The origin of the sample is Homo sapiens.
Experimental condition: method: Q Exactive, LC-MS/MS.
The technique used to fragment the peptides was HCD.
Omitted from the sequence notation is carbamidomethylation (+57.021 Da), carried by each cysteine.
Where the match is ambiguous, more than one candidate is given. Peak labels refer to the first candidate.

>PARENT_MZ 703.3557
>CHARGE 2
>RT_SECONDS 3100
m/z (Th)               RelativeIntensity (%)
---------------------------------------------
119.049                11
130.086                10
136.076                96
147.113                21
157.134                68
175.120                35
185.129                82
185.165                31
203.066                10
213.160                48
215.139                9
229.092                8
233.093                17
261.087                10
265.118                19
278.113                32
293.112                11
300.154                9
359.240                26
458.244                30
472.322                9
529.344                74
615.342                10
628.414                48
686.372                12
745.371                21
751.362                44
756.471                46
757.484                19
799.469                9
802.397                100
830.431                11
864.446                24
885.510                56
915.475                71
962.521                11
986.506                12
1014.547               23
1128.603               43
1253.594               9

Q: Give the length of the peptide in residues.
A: Residues: 12.

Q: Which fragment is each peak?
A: 175.12 (y1 +R), 359.24 (y3 +AI), 472.32 (y4 +L), 529.34 (y5 +G), 628.41 (y6 +V), 756.47 (y7 +Q), 885.51 (y8 +E), 1014.55 (y9 +E), 1128.60 (y10 +N), 278.11 (b2 +YN), 261.09 (b2-NH3), 157.13 (internal LA-CO), 185.13 (internal LA), 229.09 (internal NN), 136.08 (immonium Y)

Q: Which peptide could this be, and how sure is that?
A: YNNEEQVGLAIR
ID confidence: 99%

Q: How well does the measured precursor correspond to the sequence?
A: Since the calculated m/z is 703.3571, the error works out to -2.1 ppm.

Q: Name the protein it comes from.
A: Aldo-keto reductase family 1 member C1 (AKR1C1, Q04828), residues 55 to 66; number of other genes with the same peptide: 3.

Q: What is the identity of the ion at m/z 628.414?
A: m/z 628.414: y6, the last 6 residues (VGLAIR), charge 1+.

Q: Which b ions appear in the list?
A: b2.